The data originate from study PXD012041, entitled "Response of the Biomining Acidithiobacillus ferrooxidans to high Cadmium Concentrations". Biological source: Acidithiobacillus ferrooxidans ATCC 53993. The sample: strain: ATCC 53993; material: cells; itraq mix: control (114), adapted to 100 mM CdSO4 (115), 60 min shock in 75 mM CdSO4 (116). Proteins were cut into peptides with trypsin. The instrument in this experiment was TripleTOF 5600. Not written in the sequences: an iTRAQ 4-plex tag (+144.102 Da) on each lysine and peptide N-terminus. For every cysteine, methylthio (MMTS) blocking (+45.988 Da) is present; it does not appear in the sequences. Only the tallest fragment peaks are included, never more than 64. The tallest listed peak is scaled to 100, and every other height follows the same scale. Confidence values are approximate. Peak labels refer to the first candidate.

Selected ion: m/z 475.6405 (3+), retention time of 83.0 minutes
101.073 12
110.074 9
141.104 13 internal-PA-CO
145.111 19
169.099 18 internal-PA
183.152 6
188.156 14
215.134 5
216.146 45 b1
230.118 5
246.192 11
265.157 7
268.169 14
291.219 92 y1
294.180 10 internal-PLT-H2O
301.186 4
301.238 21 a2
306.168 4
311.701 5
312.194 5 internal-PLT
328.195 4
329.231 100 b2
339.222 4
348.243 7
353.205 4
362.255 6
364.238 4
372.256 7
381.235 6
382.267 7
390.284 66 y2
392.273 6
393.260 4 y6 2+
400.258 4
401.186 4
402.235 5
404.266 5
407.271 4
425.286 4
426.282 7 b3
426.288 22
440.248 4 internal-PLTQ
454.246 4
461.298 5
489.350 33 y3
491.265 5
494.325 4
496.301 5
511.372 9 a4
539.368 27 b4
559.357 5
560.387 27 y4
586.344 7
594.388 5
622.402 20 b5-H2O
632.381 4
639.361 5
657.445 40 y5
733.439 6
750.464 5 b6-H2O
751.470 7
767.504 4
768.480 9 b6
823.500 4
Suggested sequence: AIPLTQPAVVK, 0.99
PTMs: only the fixed ones; Mass error: -0.7 ppm; Protein match: NADH-quinone oxidoreductase (DN052_09460, A0A2W1KE82); Protein positions: 699-709; Species: Acidithiobacillus ferrooxidans; Order not shown by the fragments: none